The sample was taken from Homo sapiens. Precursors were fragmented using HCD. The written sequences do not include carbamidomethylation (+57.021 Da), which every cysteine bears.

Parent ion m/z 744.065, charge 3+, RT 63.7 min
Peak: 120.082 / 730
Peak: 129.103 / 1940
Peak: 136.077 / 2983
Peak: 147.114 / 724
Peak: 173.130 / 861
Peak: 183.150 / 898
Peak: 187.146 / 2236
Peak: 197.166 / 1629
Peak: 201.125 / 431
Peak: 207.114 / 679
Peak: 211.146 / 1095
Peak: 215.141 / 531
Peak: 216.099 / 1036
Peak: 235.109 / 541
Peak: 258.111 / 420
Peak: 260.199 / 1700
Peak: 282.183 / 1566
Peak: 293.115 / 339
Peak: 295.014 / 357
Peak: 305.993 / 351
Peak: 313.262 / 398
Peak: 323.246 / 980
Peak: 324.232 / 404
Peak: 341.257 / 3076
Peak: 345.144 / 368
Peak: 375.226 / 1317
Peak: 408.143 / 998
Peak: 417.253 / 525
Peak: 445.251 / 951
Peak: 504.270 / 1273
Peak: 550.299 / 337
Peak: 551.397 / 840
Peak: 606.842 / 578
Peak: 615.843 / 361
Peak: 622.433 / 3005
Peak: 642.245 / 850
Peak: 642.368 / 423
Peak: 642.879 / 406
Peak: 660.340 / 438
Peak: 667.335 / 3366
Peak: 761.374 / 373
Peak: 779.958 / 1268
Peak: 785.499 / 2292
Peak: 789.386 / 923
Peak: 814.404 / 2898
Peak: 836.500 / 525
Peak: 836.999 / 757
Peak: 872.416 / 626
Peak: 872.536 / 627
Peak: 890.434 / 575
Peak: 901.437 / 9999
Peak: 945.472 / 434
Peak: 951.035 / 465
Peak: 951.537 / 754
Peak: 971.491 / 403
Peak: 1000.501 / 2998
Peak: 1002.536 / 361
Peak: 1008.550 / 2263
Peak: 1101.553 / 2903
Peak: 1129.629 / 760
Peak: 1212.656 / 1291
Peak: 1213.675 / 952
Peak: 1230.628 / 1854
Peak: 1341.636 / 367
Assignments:
120.082,immonium F
129.103,y1-H2O
136.077,immonium Y
147.114,y1
173.130,TV-CO internal
201.125,TV internal
207.114,AY-CO internal
211.146,b2-NH3
216.099,SQ internal
235.109,AY internal
258.111,QE internal
260.199,y2
282.183,PLA internal
293.115,YE internal
313.262,a3
323.246,b3-H2O
324.232,b3-NH3
341.257,b3
345.144,SQE internal
375.226,y3
408.143,YED internal
445.251,PLAY internal
504.270,y4
551.397,b5
606.842,b11-H2O++
615.843,b11++
622.433,b6
660.340,PLAYSQ internal
667.335,y5
785.499,b7
814.404,y6
872.536,b8
901.437,y7
945.472,y16++
1000.501,y8
1101.553,y9
1129.629,b10
1341.636,y11-NH3
Possible identities:
1) KVLPLAYSQETVSFYEDLK	0.99
Theoretical neutral mass: 2229.1569 Da; Matched intensity: 72%; Backbone bonds with an ion: 14 of 18; Source protein: Multiple inositol polyphosphate phosphatase 1 (MINPP1, Q9UNW1); Residues: 441-459; Protein's organism: Homo sapiens; Precursor neutral mass: 2229.173 Da